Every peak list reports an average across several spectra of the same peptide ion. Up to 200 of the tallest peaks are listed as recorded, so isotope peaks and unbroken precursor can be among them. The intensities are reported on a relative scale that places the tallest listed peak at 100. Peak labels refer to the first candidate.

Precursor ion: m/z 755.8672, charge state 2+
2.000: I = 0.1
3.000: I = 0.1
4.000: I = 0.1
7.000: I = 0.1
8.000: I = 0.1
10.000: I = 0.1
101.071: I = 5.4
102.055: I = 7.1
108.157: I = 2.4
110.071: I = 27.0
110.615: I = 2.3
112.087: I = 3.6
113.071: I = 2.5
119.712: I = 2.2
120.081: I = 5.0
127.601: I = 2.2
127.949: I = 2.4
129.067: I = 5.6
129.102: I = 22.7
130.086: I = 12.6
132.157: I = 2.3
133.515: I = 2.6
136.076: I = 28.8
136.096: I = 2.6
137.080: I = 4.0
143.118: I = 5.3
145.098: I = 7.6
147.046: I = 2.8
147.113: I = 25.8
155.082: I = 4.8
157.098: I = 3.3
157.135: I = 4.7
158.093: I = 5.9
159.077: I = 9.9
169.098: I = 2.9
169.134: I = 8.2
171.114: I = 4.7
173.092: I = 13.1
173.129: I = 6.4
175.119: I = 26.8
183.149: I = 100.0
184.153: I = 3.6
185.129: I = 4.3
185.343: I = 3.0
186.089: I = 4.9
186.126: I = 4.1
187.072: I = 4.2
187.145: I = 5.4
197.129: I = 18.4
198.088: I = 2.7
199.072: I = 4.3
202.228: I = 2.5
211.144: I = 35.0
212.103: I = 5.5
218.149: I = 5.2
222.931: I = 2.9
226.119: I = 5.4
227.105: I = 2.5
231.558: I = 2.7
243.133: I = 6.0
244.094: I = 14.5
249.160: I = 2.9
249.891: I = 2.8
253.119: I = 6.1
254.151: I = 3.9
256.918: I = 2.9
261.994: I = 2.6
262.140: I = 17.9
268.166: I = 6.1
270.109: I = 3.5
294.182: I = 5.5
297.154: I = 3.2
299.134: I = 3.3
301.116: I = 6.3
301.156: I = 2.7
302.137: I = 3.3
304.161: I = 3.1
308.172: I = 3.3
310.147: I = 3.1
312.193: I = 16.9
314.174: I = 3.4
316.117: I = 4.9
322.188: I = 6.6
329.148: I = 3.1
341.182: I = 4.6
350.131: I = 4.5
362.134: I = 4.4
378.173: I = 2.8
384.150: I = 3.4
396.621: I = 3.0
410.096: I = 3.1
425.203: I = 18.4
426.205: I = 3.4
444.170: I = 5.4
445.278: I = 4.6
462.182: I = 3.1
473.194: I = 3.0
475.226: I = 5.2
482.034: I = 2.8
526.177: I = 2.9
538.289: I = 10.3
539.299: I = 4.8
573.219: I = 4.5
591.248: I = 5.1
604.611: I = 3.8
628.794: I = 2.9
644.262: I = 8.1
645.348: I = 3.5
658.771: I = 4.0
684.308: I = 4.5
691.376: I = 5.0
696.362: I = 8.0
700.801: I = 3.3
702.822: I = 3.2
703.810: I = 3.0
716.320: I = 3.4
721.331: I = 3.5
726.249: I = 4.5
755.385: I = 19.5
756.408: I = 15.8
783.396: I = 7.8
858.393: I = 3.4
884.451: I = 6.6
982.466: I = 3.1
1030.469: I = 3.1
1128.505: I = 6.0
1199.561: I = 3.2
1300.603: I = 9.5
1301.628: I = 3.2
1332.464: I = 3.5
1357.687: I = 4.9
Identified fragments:
mz,ion
147.113,y1
262.140,y2
425.203,y3
538.289,y4
696.362,y6
783.396,y7
884.451,y8
1128.505,y10
1199.561,y11
1300.603,y12
211.144,b2
312.193,b3
129.102,y1-H2O
130.086,y1-NH3
294.182,b3-H2O
183.149,a2
145.098,internal-TA-CO
155.082,internal-TA-H2O
159.077,internal-GT
173.092,internal-TA
302.137,internal-TAE
316.117,internal-AED
102.055,immonium E
136.076,immonium Y
137.080,immonium Y isotope
184.153,a2 isotope
426.205,y3 isotope
539.299,y4 isotope
1301.628,y12 isotope
Assignment: PITAEDTSGTLYDK, firm, 99%
Modifications: none
Formula: C65H103N15O26
Calculated monoisotopic mass: 1509.7199 Da
Backbone bonds with an ion: 10 of 13
Protein match: Methionyl-tRNA formyltransferase (fmt, P23882)
Organism: Escherichia coli
Order not fixed by the main ion series: P1-I2, E5-D6, G9-T10

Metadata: Sampled organism(s): Escherichia coli. The technique used to fragment the peptides was HCD.